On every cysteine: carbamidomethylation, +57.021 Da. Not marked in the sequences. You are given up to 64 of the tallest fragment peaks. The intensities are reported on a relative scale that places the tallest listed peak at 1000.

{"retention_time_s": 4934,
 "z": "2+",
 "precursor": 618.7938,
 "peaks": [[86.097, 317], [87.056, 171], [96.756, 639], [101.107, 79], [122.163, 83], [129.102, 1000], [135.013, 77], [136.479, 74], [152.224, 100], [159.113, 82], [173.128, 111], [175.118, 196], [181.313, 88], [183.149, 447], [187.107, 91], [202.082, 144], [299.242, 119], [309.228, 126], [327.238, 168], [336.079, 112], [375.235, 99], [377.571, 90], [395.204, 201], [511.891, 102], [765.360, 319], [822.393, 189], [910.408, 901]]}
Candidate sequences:
* VSNNGPCLGYR, 0.99
Modified residues: only the fixed ones; Calculated mass: 1235.5717 Da; Precursor mass error: +1.1 ppm; Precursor neutral mass: 1235.573 Da; Order not shown by the fragments: V1-S2, P6-L8, G9-Y10
Fragment annotation:
175.118  y1
395.204  y3
765.360  y6
822.393  y7
187.107  b2
159.113  a2
86.097  imm L/I
87.056  imm N

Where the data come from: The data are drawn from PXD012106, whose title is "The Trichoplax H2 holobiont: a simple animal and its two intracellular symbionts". The biological material was derived from Trichoplax sp. H2. Conditions of this sample: material: whole animals. Proteolysis: trypsin. Instrument: Q Exactive (fragmentation by HCD).